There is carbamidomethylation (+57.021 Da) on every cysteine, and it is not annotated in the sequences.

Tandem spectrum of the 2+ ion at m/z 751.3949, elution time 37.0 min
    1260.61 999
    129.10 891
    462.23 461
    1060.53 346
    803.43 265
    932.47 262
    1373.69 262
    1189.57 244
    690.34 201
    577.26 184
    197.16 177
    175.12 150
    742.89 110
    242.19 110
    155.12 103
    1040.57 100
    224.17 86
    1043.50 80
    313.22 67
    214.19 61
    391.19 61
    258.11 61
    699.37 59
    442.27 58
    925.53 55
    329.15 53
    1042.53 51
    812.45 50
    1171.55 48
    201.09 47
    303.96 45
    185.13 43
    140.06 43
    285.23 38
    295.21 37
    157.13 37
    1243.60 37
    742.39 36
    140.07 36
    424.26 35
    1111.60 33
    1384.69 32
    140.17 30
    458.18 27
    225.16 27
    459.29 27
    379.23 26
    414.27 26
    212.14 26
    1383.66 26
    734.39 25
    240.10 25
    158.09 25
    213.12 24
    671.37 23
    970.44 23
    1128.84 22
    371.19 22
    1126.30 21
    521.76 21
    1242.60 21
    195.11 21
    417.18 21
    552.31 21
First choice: KIAEQELLDASER - very high
Modifications: none
Elemental formula: C63H108N18O24
Precursor mass error: -2.1 ppm
Intensity explained: 75%
Bond coverage: 11 of 12
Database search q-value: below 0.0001
Neutral mass: 1500.775 Da
Peak annotations: y11 at 1260.61; y4 at 462.23; y9 at 1060.53; y7 at 803.43; y8 at 932.47; y12 at 1373.69; y10 at 1189.57; y6 at 690.34; y5 at 577.26; y1 at 175.12; prec-NH3 2+ at 742.89; b2 at 242.19; b9 at 1040.57; b2-H2O at 224.17; y9-NH3 at 1043.50; b3 at 313.22; a2 at 214.19; y3 at 391.19; EQ internal at 258.11; b6 at 699.37; b4 at 442.27; b8 at 925.53; AEQ internal at 329.15; y9-H2O at 1042.53; b7 at 812.45; y10-H2O at 1171.55; AE internal at 201.09; IA internal at 185.13; a3 at 285.23; b3-H2O at 295.21; IA-CO internal at 157.13; prec-H2O 2+ at 742.39; b4-H2O at 424.26; b10 at 1111.60; AEQE internal at 458.18; b2-NH3 at 225.16; a4 at 414.27; EQ-H2O internal at 240.10; y1-NH3 at 158.09; a6 at 671.37; y9-H2O 2+ at 521.76; y11-H2O at 1242.60; b5-H2O at 552.31

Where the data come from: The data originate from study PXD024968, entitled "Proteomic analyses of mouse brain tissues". Source organism: Mus musculus. Enzymatic digestion was performed using trypsin. Spectra were acquired by HCD fragmentation; the instrument was Q Exactive HF.